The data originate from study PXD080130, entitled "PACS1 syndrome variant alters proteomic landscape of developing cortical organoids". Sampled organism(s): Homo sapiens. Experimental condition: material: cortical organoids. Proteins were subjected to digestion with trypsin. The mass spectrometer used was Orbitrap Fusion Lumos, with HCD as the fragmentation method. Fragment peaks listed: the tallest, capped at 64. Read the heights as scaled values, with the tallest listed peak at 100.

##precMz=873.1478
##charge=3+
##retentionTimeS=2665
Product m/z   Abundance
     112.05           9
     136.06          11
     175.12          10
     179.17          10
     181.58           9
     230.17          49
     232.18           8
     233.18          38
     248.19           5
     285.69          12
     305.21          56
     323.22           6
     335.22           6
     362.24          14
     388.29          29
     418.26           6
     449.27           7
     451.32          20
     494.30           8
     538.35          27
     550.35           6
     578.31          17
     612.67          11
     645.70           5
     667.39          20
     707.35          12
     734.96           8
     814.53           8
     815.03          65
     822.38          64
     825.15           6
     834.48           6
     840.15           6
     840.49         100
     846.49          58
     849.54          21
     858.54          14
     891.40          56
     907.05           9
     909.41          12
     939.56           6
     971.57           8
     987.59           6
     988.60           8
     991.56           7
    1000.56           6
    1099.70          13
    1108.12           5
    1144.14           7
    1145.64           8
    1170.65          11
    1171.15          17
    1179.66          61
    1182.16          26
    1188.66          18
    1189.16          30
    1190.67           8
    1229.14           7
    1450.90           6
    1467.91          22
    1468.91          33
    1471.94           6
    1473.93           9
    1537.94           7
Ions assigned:
parent-H3PO4(3+)	840.49
y6(2+)	815.03
b5	822.38
b6-H3PO4	891.40
whole tag	305.21
y2	538.35
y7-H3PO4(2+)	849.54
y3	667.39
y1	451.32
b3	578.31
b1	362.24
y4	1099.70
b4	707.35
y8-H3PO4(2+)	907.05
y9-H3PO4(2+)	971.57
b10-H3PO4(2+)	991.56
b2	449.27
y4(2+)	550.35
Best hit: [TMTpro]-GSEEDS[Phospho]PK[TMTpro]K[TMTpro]ESK[TMTpro]
Confidence: secure, 99%
Elemental formula: C85[13C]28H190N19[15N]8O39P; Theoretical neutral mass: 2616.4154 Da; Precursor mass error: +2.4 ppm; Share of listed intensity explained: 44%; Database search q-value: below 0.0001; From protein: 17S U2 SnRNP complex component HTATSF1 (HTATSF1, O43719); Precursor neutral mass: 2616.422 Da